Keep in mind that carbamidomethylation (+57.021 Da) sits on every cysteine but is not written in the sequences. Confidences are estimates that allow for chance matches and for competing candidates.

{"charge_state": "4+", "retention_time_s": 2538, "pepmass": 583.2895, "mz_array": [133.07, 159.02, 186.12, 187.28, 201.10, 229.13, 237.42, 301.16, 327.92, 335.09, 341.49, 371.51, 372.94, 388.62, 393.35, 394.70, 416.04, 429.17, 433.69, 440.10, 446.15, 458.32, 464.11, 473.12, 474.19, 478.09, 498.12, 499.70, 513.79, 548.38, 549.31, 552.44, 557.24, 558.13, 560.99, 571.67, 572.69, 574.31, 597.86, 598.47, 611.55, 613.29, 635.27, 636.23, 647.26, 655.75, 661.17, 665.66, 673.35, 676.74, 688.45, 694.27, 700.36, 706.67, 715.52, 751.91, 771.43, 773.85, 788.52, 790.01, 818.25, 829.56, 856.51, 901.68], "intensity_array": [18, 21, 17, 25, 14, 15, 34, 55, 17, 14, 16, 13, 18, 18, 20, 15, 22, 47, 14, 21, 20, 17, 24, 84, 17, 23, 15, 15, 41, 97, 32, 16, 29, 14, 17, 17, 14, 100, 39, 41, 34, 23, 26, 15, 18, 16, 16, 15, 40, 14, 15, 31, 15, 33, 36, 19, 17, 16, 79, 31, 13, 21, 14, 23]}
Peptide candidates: {"VAHAHGPDAVASVGCLDVTPNSR": "99%"}
PTMs: only the fixed ones; Chemical formula: C97H156N32O33S; Calculated monoisotopic mass: 2329.1233 Da; Mass error: +2.4 ppm; Explained intensity: 45%; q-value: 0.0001; From protein: N-carbamyl-L-amino acid hydrolase (Amidase, hydantoinase/carbamoylase family) (TK0001_4815, A0A2N9AVX6); Position in protein: 252-274; Taxon: Methylorubrum extorquens; Measured neutral mass: 2329.129 Da; Residues whose order the peaks leave open: V1-D8, S12-G14, P20-R23
Marked peaks: 237.42 (y4(2+)), 393.35 (b8(2+)), 429.17 (b9(2+)), 473.12 (y4), 474.19 (y4 iso1), 513.79 (b11(2+)), 548.38 (b12-H2O(2+)), 557.24 (b12(2+) or y5-NH3), 574.31 (y5), 597.86 (b13-H2O(2+)), 635.27 (b14(2+)), 673.35 (y6), 688.45 (y13(2+)), 715.52 (b15(2+)), 788.52 (y7), 829.56 (b17(2+)), 856.51 (b9), 901.68 (y8)

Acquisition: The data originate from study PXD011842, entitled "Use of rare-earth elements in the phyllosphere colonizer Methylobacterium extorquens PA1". Material from Methylorubrum extorquens PA1 was analysed. Sample details: strain: PA1; material: bacterial cells; setting: in planta (Arabidopsis thaliana phyllosphere). Digestion of the proteins employed trypsin. Fragment spectra were generated by HCD and measured on Orbitrap Fusion. Fragments were measured at unit resolution, so match them within 0.5 m/z.